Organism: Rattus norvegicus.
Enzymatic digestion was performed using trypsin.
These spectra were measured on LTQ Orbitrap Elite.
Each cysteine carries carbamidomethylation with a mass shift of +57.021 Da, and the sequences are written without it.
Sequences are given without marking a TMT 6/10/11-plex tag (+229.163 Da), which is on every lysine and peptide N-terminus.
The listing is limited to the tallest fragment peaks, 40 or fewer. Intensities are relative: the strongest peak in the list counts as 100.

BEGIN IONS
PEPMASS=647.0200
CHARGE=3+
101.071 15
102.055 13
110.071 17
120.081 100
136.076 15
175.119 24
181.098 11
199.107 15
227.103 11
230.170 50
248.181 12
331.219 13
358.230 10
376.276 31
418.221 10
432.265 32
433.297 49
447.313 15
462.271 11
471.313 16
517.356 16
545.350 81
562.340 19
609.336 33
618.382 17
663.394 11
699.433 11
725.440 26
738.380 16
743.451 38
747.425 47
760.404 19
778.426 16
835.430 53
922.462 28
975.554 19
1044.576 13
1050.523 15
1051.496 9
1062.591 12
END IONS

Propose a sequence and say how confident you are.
{"QLFEIDSVDTEGK": 0.99}

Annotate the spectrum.
376.276 y1; 433.297 y2; 562.340 y3; 663.394 y4; 358.230 b1; 471.313 b2; 618.382 b3; 747.425 b4; 760.404 y5-H2O; 101.071 immonium Q; 102.055 immonium E; 120.081 immonium F; 230.170 whole tag

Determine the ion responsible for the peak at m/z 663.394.
Ion y4 is the peak at m/z 663.394: the last 4 residues (TEGK), charge 1+.

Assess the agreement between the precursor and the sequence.
The m/z calculates to 647.0190, so the error is +1.5 ppm.